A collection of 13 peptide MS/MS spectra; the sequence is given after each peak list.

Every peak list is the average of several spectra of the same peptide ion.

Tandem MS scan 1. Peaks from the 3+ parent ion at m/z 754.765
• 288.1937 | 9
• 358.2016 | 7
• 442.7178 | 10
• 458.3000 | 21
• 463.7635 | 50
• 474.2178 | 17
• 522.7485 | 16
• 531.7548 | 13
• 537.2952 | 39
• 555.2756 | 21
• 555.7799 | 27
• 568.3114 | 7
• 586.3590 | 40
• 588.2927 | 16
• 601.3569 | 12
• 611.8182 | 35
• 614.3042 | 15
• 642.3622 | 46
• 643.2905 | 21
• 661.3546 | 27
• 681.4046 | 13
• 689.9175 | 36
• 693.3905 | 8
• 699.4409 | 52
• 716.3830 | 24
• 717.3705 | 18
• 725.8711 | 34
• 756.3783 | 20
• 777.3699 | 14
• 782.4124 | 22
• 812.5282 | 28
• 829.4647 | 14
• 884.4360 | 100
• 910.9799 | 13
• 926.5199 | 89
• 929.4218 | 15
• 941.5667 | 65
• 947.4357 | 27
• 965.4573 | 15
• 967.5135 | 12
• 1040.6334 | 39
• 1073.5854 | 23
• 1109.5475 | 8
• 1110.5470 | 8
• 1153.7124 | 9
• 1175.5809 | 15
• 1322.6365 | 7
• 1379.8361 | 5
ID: IRDEELQPQLVELIQGLIR (confidence 99%)
Assigned peaks: 442.7178 = b7^2; 458.3000 = y4; 555.2756 = b9^2; 555.7799 = b9^2 13C; 586.3590 = y5; 611.8182 = b10^2; 643.2905 = b5; 661.3546 = b11^2; 681.4046 = y12-17^2; 689.9175 = y12^2; 699.4409 = y6; 725.8711 = b12^2; 756.3783 = b6; 782.4124 = b13^2; 812.5282 = y7; 884.4360 = b7; 941.5667 = y8; 1040.6334 = y9; 1109.5475 = b9; 1110.5470 = b9 13C; 1153.7124 = y10

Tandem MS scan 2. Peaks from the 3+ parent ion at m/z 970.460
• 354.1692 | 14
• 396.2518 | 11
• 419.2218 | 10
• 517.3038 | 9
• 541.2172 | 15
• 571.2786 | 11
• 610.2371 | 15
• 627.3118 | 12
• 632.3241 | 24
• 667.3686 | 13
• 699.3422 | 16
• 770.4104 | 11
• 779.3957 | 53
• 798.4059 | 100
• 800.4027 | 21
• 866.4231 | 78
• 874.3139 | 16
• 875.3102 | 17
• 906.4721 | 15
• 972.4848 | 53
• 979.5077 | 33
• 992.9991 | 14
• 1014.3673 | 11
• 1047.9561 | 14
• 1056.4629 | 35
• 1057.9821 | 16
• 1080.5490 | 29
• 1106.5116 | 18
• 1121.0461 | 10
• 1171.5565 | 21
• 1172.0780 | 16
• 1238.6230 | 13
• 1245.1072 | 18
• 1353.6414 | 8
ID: ITMPQQVPDAQESMDGTTLSFDSLAAR (confidence 90%)
Assigned peaks: 354.1692 = int(PQQ); 517.3038 = y5; 541.2172 = int(PDAQE); 571.2786 = b5; 632.3241 = y6; 699.3422 = b6; 770.4104 = a7; 779.3957 = y7; 798.4059 = b7; 866.4231 = y8; 979.5077 = y9; 1047.9561 = y20-17^2; 1056.4629 = y20^2; 1080.5490 = y10; 1238.6230 = y12; 1353.6414 = y13

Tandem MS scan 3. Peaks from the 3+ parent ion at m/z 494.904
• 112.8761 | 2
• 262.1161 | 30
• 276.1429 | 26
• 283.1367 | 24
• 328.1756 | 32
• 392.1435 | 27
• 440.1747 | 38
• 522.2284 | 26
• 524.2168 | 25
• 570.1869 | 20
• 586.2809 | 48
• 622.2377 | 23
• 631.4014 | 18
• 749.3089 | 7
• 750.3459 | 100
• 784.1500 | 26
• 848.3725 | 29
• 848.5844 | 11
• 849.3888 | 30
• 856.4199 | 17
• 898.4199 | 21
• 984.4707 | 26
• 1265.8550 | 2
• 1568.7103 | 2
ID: KMDFLDFFYEK (confidence 90%)
Assigned peaks: 440.1747 = int(FYE); 522.2284 = b4; 586.2809 = y4; 750.3459 = b6; 848.3725 = y6; 849.3888 = y6 13C

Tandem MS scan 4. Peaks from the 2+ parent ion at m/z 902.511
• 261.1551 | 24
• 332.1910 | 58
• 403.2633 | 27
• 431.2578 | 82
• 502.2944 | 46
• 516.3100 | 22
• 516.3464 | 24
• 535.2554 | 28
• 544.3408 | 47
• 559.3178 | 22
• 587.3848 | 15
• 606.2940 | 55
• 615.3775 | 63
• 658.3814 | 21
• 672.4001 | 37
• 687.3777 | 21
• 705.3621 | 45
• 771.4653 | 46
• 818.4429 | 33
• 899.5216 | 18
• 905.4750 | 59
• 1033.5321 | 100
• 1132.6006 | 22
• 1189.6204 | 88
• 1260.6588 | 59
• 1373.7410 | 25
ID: IFAVLAGVQSLVAC(cam)SLR (confidence 99%)
Assigned peaks: 261.1551 = b2; 332.1910 = b3; 403.2633 = a4; 431.2578 = b4; 516.3464 = a5; 535.2554 = y4; 544.3408 = b5; 587.3848 = a6; 606.2940 = y5; 615.3775 = b6; 672.4001 = b7; 687.3777 = y13^2; 705.3621 = y6; 771.4653 = b8; 818.4429 = y7; 899.5216 = b9; 905.4750 = y8; 1033.5321 = y9; 1132.6006 = y10; 1189.6204 = y11; 1260.6588 = y12; 1373.7410 = y13

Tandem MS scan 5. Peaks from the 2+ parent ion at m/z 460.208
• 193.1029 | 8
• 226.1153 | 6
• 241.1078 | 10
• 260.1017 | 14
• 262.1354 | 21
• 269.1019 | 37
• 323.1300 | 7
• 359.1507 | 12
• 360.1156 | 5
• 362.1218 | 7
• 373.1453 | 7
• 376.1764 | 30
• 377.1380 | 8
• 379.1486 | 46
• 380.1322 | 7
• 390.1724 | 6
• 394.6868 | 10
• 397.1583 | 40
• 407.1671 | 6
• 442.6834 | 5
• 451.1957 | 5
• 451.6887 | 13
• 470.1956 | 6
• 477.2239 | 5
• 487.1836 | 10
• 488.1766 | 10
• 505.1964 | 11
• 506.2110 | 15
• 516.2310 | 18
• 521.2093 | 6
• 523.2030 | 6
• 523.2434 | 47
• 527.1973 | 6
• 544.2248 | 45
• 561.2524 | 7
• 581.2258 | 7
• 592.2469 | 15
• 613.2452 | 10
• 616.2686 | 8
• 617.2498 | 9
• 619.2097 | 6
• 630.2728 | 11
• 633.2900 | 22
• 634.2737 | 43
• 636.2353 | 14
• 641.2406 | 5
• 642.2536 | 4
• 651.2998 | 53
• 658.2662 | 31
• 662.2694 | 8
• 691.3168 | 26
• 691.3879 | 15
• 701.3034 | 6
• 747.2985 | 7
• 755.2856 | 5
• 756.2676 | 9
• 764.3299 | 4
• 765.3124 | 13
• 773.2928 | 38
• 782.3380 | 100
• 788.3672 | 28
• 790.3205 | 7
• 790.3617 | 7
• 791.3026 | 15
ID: HMQFNDK (confidence 99%)
Assigned peaks: 241.1078 = a2; 260.1017 = int(MQ); 262.1354 = y2; 269.1019 = b2; 359.1507 = y3-17; 376.1764 = y3; 377.1380 = int(FND); 379.1486 = b3-18; 380.1322 = b3-17; 390.1724 = int(QFN); 397.1583 = b3; 407.1671 = int(MQF); 451.1957 = precursor-18^2; 451.6887 = precursor-17^2; 505.1964 = int(QFND); 506.2110 = y4-17; 516.2310 = a4; 521.2093 = int(MQFN); 523.2434 = y4; 527.1973 = b4-17; 544.2248 = b4; 630.2728 = a5; 633.2900 = y5-18; 634.2737 = y5-17; 641.2406 = b5-17; 651.2998 = y5; 658.2662 = b5; 755.2856 = b6-18; 756.2676 = b6-17; 764.3299 = y6-18; 765.3124 = y6-17; 773.2928 = b6; 782.3380 = y6

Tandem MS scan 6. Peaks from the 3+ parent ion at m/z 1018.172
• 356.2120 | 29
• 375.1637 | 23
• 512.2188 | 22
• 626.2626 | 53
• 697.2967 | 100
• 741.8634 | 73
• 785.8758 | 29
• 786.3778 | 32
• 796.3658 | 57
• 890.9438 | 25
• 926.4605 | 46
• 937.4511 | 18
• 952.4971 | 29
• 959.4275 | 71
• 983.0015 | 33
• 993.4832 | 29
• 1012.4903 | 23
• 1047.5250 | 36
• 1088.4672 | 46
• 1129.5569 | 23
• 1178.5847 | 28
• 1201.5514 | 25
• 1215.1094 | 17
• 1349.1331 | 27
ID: LEIPDMEADKIDSLPLAIEYVANHPMAG (confidence 90%)
Assigned peaks: 356.2120 = b3; 375.1637 = y4; 512.2188 = y5; 626.2626 = y6; 697.2967 = y7; 741.8634 = y14^2; 785.8758 = b14^2; 786.3778 = b14^2 13C; 796.3658 = y8; 890.9438 = b16^2; 926.4605 = b17^2; 937.4511 = y26^3; 959.4275 = y9; 983.0015 = b18^2; 1012.4903 = precursor-17^3; 1047.5250 = b19^2; 1088.4672 = y10; 1178.5847 = b21^2; 1201.5514 = y11; 1349.1331 = y25^2

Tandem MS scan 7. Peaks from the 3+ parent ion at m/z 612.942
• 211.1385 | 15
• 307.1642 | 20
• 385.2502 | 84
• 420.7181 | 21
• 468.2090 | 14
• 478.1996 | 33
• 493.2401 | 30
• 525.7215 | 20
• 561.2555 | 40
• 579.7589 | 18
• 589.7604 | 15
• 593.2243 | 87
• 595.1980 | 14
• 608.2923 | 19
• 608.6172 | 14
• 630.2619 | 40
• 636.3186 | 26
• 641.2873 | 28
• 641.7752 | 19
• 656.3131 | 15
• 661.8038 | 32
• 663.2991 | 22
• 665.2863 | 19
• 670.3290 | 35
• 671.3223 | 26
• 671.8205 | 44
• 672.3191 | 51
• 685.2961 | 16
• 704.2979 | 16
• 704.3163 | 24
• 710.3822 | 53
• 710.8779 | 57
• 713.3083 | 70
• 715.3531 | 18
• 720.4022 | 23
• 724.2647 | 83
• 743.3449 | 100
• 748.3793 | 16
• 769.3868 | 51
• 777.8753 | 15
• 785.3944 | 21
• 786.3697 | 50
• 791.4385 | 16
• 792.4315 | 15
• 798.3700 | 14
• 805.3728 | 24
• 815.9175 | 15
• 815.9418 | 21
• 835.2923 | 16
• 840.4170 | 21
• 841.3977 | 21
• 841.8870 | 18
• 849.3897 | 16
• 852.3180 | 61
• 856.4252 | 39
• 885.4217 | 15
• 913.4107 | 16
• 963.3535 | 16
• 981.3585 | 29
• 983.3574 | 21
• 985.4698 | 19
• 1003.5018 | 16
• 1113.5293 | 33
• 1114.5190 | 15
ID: KEDADALLEQMDGDMR (confidence 90%)
Assigned peaks: 478.1996 = y4; 493.2401 = b9^2; 593.2243 = y5; 630.2619 = b6; 715.3531 = a7; 724.2647 = y6; 743.3449 = b7; 835.2923 = y7-17; 852.3180 = y7; 856.4252 = b8; 963.3535 = y8-18; 981.3585 = y8; 985.4698 = b9; 1113.5293 = b10; 1114.5190 = b10 13C

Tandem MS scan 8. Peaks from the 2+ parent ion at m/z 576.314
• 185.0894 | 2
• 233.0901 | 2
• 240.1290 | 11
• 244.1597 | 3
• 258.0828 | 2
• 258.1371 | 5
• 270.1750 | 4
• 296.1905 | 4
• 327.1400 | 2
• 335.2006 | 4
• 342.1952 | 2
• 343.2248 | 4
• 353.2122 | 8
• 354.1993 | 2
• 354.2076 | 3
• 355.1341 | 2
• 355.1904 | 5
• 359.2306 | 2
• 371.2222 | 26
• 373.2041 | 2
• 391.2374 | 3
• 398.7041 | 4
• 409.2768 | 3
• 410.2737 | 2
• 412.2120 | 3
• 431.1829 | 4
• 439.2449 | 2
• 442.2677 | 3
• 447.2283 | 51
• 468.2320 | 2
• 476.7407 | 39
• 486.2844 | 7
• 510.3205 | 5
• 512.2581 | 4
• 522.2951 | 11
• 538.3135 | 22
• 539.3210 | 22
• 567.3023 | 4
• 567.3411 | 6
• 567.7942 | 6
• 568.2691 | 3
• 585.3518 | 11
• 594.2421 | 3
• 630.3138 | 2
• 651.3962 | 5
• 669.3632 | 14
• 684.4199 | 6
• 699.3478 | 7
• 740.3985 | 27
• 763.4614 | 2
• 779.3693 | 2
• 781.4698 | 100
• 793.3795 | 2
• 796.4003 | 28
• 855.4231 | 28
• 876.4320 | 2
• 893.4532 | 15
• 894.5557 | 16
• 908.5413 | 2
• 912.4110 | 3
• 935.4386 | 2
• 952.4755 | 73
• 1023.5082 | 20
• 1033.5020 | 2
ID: KAPDAFYALR (confidence 99%)
Assigned peaks: 359.2306 = y3; 412.2120 = b4; 431.1829 = int(PDAF); 468.2320 = y8-17^2; 476.7407 = y8^2; 512.2581 = y9^2; 522.2951 = y4; 567.3023 = precursor-18^2; 567.7942 = precursor-17^2; 594.2421 = int(PDAFY); 630.3138 = b6; 669.3632 = y5; 740.3985 = y6; 793.3795 = b7; 855.4231 = y7; 935.4386 = y8-17; 952.4755 = y8; 1023.5082 = y9

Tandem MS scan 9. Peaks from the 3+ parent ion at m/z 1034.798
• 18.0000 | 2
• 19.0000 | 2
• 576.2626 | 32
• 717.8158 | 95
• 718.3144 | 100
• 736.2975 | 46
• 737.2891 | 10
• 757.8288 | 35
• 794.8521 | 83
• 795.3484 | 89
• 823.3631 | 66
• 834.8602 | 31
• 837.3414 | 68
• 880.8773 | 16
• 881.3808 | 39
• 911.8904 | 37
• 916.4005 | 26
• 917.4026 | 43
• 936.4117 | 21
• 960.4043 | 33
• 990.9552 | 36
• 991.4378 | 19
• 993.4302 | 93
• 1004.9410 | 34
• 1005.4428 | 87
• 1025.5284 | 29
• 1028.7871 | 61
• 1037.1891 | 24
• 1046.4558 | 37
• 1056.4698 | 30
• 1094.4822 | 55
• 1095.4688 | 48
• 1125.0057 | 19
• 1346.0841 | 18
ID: INWSTTHLAC(cam)SADGPGPGWTGVTC(cam)SADGAR (confidence 90%)
Assigned peaks: 576.2626 = y6; 717.8158 = y14^2; 718.3144 = y14^2 13C; 736.2975 = y7; 737.2891 = y7 13C; 757.8288 = b14^2; 794.8521 = y16^2; 795.3484 = y16^2 13C; 823.3631 = y17^2; 834.8602 = b16^2; 837.3414 = y8; 880.8773 = y18^2; 916.4005 = y19^2; 936.4117 = y9; 993.4302 = y10; 1004.9410 = b19^2; 1028.7871 = precursor-18^3; 1046.4558 = b20-18^2; 1094.4822 = y11; 1095.4688 = y11 13C; 1125.0057 = b22-17^2

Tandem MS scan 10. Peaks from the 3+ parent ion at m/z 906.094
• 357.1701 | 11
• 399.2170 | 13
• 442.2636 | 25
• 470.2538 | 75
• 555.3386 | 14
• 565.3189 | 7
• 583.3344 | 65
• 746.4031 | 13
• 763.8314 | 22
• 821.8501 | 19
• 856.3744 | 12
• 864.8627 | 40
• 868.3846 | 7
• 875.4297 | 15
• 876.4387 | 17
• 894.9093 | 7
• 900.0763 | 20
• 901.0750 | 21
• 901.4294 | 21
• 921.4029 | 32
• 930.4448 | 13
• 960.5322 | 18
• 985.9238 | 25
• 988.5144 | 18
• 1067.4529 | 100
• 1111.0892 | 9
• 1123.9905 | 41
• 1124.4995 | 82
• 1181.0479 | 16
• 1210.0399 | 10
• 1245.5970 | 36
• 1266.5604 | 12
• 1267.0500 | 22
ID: LADGLIYELSDGDNYFPHFYGPGR (confidence 90%)
Assigned peaks: 357.1701 = b4; 399.2170 = int(DGLI); 442.2636 = a5; 470.2538 = b5; 555.3386 = a6; 565.3189 = b6-18; 583.3344 = b6; 746.4031 = b7; 763.8314 = y13^2; 864.8627 = y15^2; 868.3846 = y23^3; 875.4297 = b8; 876.4387 = b8 13C; 900.0763 = precursor-18^3; 921.4029 = y16^2; 930.4448 = y8; 960.5322 = a9; 985.9238 = y17^2; 988.5144 = b9; 1067.4529 = y18^2; 1123.9905 = y19^2; 1124.4995 = y19^2 13C; 1266.5604 = y22^2; 1267.0500 = y22^2 13C

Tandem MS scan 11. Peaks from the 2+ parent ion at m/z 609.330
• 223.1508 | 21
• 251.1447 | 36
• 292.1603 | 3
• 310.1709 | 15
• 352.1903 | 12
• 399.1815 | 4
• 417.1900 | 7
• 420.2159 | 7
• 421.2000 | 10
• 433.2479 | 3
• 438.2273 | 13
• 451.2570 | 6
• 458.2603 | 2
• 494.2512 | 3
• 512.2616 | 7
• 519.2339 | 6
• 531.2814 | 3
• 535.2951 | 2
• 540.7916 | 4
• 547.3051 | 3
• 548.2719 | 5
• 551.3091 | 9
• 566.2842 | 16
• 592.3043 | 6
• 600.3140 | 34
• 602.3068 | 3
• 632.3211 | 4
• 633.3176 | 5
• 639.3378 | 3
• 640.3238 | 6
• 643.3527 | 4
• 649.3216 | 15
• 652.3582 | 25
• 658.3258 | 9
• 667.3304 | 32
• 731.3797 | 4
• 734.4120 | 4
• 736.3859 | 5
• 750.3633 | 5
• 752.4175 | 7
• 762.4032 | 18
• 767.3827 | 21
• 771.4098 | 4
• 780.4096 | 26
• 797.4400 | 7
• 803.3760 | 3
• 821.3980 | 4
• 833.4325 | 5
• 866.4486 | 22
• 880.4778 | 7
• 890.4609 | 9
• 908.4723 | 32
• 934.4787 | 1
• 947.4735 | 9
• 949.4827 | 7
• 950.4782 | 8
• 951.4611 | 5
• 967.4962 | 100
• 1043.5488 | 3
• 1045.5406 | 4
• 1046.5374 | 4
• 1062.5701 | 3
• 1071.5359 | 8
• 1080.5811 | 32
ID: HLTVDTLQYK (confidence 99%)
Assigned peaks: 223.1508 = a2; 251.1447 = b2; 292.1603 = y2-18; 310.1709 = y2; 352.1903 = b3; 417.1900 = int(TVDT); 420.2159 = y3-18; 421.2000 = y3-17; 433.2479 = b4-18; 438.2273 = y3; 451.2570 = b4; 540.7916 = y9^2; 548.2719 = b5-18; 551.3091 = y4; 566.2842 = b5; 600.3140 = precursor-18^2; 639.3378 = a6; 649.3216 = b6-18; 652.3582 = y5; 667.3304 = b6; 750.3633 = y6-17; 752.4175 = a7; 762.4032 = b7-18; 767.3827 = y6; 780.4096 = b7; 866.4486 = y7; 880.4778 = a8; 890.4609 = b8-18; 908.4723 = b8; 949.4827 = y8-18; 950.4782 = y8-17; 967.4962 = y8; 1043.5488 = a9; 1062.5701 = y9-18; 1071.5359 = b9; 1080.5811 = y9

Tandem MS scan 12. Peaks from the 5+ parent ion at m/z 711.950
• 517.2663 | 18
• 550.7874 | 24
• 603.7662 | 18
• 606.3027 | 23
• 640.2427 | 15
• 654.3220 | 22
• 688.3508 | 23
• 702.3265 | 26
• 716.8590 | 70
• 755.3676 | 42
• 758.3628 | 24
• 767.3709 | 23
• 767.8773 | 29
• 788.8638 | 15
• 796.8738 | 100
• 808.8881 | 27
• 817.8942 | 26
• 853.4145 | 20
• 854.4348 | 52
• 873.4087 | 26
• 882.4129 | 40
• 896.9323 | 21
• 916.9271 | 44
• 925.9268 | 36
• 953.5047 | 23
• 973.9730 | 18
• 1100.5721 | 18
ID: KGDDLFYEHTLTLTESLC(cam)GFQFVVTHLDNR (confidence 90%)
Assigned peaks: 517.2663 = y4; 550.7874 = y9^2; 603.7662 = b10^2; 606.3027 = y10-17^2; 654.3220 = y5; 688.3508 = y11^2; 716.8590 = y12^2; 755.3676 = y6; 758.3628 = b13-18^2; 767.3709 = b13^2; 767.8773 = b13^2 13C; 796.8738 = y13^2; 808.8881 = b14-18^2; 817.8942 = b14^2; 853.4145 = y14^2; 854.4348 = y7; 873.4087 = b15-18^2; 882.4129 = b15^2; 896.9323 = y15^2; 916.9271 = b16-18^2; 925.9268 = b16^2; 953.5047 = y8; 1100.5721 = y9

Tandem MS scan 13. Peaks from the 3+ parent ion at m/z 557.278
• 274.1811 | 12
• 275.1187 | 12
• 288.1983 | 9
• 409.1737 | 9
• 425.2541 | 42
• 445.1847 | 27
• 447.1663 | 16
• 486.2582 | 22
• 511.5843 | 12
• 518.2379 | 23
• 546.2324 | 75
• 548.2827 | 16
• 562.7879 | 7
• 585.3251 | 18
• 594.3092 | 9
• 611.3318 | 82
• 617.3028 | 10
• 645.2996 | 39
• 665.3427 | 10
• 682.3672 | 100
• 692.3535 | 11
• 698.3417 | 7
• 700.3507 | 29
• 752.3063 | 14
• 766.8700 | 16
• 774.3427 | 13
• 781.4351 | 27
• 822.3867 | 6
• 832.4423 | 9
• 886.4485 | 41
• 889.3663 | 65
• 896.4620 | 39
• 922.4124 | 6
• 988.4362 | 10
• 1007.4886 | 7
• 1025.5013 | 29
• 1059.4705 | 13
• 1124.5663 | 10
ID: HHDGVVEDVAWHLR (confidence 99%)
Assigned peaks: 275.1187 = b2; 288.1983 = y2; 409.1737 = int(HDGV); 425.2541 = y3; 445.1847 = b8^2; 447.1663 = b4; 511.5843 = y13^3; 518.2379 = a5; 546.2324 = b5; 562.7879 = y9^2; 594.3092 = y4-17; 611.3318 = y4; 617.3028 = a6; 645.2996 = b6; 665.3427 = y5-17; 682.3672 = y5; 698.3417 = y12^2; 766.8700 = y13^2; 774.3427 = b7; 781.4351 = y6; 889.3663 = b8; 896.4620 = y7; 988.4362 = b9; 1007.4886 = y8-18; 1025.5013 = y8; 1059.4705 = b10; 1124.5663 = y9

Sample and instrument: The specimen is from Zea mays. Ion dissociation was performed by CID.